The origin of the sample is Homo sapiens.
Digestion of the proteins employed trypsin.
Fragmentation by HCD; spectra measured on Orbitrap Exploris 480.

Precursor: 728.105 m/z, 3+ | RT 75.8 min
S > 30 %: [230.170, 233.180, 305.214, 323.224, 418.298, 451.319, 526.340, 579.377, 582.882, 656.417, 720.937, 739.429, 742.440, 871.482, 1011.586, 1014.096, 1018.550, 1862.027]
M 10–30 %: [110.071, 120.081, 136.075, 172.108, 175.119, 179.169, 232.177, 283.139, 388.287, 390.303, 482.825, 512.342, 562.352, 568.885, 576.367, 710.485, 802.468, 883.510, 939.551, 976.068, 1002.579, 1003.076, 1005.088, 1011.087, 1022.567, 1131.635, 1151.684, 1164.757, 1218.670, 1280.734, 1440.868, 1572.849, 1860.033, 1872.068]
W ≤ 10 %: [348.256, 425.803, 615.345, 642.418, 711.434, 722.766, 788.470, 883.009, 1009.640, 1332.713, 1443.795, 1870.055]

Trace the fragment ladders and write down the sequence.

Precursor record: m/z 728.105 | charge 3+ | neutral mass 2181.293 Da.

y ladder as read from the C-terminus, with water plus a proton (19.018) as the base:
y1 451.319: +432.301 = K(+304.21)
y2 579.377: +128.058 = Q
y3 742.440: +163.063 = Y
y4 871.482: +129.042 = E
y5 1018.550: +147.068 = F
y6 1131.635: +113.085 = L/I
y7 1218.670: +87.035 = S
y8 1332.713: +114.043 = N
Difference between MH+ and the last y ion: 849.59 = a gap that fits K(+304.21) + L/I, after taking off the terminal +304.21 (order open)

Here is the b series, read from the N-terminus and starting from a proton (1.007):
b1 418.298: +417.291 = L/I with the terminal +304.21
b(n) 1164.757: +746.459 = a gap (residues unknown)
b(n) 1440.868: +276.111 = a gap that fits E + F (order open)
Step from the final b ion to the whole peptide (MH+ - H2O): 723.42 = a gap (residues unknown)

Given the precursor mass, the b ion at 418.298 and the y ion at 1332.713 break bonds that are 432.30 apart: K(+304.21)

Spectrum assigned to (+304.21)-LK(+304.21)NSLFEYQK(+304.21) (calc. 2181.298 Da). The mass differences alone cannot distinguish L from I.

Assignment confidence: 99%
Matched peaks: {"y1": 451.319, "y2": 579.377, "y3": 742.440, "y4": 871.482, "y5": 1018.550, "y6": 1131.635, "y7": 1218.670, "y8": 1332.713, "y9^2": 883.009, "b1": 418.298, "b2^2": 425.803, "b3^2": 482.825, "b4^2": 526.340, "b5": 1164.757, "b5^2": 582.882, "b6^2": 656.417, "b7": 1440.868, "b7^2": 720.937, "b8^2": 802.468, "y2-NH3": 562.352, "a1": 390.303, "F immonium": 120.081, "Y immonium": 136.075, "whole tag": 305.214, "y9^2 isotope": 883.510}